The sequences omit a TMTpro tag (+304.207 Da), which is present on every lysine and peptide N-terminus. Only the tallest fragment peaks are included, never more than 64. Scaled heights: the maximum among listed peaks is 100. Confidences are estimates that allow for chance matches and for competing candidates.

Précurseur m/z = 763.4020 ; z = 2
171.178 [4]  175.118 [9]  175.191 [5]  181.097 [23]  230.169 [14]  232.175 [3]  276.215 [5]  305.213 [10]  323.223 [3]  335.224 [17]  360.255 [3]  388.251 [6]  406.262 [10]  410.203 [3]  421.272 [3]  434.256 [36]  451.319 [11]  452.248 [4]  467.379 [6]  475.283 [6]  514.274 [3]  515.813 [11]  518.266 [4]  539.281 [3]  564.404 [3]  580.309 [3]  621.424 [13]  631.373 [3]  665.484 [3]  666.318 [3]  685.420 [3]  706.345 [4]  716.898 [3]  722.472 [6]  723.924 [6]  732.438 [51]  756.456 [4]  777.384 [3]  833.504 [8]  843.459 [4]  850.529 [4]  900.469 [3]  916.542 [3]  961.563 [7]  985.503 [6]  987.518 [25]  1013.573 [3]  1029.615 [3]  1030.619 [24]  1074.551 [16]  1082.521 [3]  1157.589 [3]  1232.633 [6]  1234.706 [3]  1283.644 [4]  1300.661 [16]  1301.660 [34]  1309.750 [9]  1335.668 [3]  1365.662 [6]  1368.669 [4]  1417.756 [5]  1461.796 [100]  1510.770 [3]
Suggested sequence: M[Oxidation]SPLASTQSQR
Certainty: fairly high
Other candidates: none close
Elemental formula: C56[13C]7H109N17[15N]2O22S
Share of listed intensity explained: 15%
Bonds covered: 6 of 10
Taxon: Mus musculus
Residues the ladder does not order: P3-L4, S6-T7, Q8-Q10
Peak identities: 175.118 is y1, 305.213 is intact tag, 452.248 is b1, 475.283 is b2-CH4SO, 518.266 is y4, 539.281 is b2, 685.420 is b4-CH4SO, 706.345 is y6, 756.456 is b5-CH4SO, 777.384 is y7, 987.518 is y9, 1074.551 is y10

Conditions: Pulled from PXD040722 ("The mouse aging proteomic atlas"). Source species: Mus musculus. Digestion of the proteins employed trypsin. Mass spectrometer: Orbitrap Fusion Lumos.